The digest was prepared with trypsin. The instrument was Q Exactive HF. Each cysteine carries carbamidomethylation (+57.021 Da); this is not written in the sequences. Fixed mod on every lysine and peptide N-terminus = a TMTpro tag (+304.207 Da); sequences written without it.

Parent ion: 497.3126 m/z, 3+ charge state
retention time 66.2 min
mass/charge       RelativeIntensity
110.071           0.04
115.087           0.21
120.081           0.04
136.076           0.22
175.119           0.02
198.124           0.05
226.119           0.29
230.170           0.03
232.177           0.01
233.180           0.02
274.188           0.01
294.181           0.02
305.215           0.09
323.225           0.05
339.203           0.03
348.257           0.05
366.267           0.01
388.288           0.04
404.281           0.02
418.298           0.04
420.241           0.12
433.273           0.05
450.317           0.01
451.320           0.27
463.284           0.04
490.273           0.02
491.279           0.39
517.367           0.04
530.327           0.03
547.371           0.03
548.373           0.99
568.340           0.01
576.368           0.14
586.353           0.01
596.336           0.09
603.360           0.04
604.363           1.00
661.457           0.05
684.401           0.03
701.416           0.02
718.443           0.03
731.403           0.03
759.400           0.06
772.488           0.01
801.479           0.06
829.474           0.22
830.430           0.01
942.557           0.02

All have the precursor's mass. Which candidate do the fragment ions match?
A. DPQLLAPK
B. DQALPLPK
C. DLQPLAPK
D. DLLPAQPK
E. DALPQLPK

E.

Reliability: 99%
Peak labels: 198.124 int PQ-CO, 226.119 int PQ, 305.215 tag ion, 339.203 int LPQ, 420.241 b1, 451.320 y1, 463.284 a2, 491.279 b2, 548.373 y2, 576.368 a3, 586.353 b3-H2O, 604.363 b3, 661.457 y3, 701.416 b4, 772.488 y4-NH3, 801.479 a5, 829.474 b5, 942.557 b6